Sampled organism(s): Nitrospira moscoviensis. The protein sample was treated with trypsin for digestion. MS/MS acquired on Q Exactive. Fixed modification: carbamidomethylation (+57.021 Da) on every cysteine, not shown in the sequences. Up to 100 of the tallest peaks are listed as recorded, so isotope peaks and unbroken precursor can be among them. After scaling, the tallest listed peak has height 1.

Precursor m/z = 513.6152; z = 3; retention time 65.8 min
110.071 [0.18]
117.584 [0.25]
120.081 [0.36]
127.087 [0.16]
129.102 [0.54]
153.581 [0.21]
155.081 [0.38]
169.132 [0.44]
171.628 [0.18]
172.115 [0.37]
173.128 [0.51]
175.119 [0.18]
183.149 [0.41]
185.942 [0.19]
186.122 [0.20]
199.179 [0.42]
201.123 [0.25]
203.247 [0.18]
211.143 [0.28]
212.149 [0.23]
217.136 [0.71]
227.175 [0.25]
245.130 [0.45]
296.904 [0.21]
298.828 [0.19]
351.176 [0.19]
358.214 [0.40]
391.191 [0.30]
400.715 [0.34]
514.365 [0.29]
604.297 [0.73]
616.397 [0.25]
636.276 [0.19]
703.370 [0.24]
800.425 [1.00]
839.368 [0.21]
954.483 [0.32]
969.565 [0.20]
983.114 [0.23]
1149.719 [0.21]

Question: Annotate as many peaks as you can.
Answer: 175.119 [y1] | 391.191 [y3] | 604.297 [y5] | 703.370 [y6] | 800.425 [y7] | 400.715 [y7++] | 954.483 [y9] | 245.130 [b2] | 358.214 [b3] | 217.136 [a2]

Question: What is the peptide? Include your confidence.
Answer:
1. MILLNPGPVNVSER, probability 99%

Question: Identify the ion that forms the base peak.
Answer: At m/z 800.425: y7, corresponding to the last 7 residues (PVNVSER), charge 1+.

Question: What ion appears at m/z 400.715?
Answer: The peak at m/z 400.715 is y7++: the last 7 residues (PVNVSER), charge 2+.

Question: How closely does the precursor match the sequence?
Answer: Referenced to the computed m/z of 513.6168, the error is -3.2 ppm.

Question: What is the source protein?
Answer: 2-aminoethylphosphonate--pyruvate transaminase (phnW, A0A0K2G858), residues 1 to 14.